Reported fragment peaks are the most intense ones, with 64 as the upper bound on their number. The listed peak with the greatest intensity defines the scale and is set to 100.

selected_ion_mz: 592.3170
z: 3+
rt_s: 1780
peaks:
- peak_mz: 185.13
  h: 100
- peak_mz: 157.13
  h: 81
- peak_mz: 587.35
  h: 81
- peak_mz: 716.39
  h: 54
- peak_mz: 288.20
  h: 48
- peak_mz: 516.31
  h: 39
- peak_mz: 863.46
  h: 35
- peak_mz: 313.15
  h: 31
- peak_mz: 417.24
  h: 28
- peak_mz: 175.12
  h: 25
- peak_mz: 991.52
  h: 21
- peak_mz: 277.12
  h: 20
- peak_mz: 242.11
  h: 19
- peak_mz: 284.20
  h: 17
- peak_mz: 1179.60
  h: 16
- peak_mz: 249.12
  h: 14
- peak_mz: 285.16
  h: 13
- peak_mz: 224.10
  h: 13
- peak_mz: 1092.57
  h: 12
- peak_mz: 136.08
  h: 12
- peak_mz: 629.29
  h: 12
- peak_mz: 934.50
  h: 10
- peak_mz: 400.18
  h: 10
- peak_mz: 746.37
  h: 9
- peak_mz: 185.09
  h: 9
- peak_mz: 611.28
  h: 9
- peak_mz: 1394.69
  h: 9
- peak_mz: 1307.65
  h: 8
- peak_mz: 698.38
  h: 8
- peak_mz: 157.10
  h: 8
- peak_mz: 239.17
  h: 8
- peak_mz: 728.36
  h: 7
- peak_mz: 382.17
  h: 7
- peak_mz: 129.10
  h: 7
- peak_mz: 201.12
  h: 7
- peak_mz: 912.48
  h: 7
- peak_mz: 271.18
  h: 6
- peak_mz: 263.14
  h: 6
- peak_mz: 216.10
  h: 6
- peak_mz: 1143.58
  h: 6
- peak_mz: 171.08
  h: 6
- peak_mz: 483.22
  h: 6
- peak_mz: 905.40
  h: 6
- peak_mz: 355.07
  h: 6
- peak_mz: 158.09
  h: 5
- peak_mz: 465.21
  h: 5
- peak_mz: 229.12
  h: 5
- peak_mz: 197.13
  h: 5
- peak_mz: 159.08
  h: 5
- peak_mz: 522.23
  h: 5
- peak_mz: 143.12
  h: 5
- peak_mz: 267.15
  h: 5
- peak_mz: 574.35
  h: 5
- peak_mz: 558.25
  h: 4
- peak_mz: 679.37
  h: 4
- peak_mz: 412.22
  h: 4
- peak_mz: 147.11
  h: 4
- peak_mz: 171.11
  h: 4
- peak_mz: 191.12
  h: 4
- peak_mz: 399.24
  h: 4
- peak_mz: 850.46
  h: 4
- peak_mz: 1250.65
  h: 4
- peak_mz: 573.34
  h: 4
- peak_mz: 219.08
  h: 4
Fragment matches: 143.12 int(AV-CO), 157.10 int(PS-CO), 157.13 a_2, 158.09 y_1-NH3, 159.08 int(AS), 171.11 int(AV), 175.12 y_1, 185.09 int(PS), 185.13 b_2, 197.13 int(VP), 201.12 int(VE-CO), 216.10 int(SGA), 224.10 int(PSG-H2O), 229.12 int(VE), 242.11 int(PSG), 249.12 int(FE-CO), 271.18 y_2-NH3, 277.12 int(FE), 284.20 b_3, 288.20 y_2, 313.15 int(PSGA), 399.24 y_3-H2O, 400.18 int(PSGAS), 417.24 y_3, 516.31 y_4, 587.35 y_5, 698.38 y_6-H2O, 716.39 y_6, 746.37 y_15^2+, 863.46 y_7, 912.48 b_11, 934.50 y_8, 991.52 y_9, 1092.57 y_10, 1179.60 y_11, 1307.65 y_13, 1394.69 y_14
Match: ALVPSGASTGAFEAVELR - 0.99
Chemical formula: C78H127N21O26
Monoisotopic mass: 1773.9261 Da
Precursor mass error: +1.7 ppm
Explained intensity: 82%
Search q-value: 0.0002
Protein: Enolase (eno, A0A1H3A0H0)
Position in protein: 35-52
Species: Tepidimicrobium xylanilyticum

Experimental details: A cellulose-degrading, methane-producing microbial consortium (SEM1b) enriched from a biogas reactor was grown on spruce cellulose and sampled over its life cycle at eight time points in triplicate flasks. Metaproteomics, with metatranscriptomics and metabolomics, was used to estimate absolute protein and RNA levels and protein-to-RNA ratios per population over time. Conditions of this sample: organism: SEM1b microbial consortium (Ruminiclostridium thermocellum, Coprothermobacter proteolyticus, Methanothermobacter thermautotrophicus and others); material: cells from culture; medium: spruce cellulose medium; time: 18 h. Proteins were cut into peptides with trypsin. Acquisition: HCD on Q Exactive.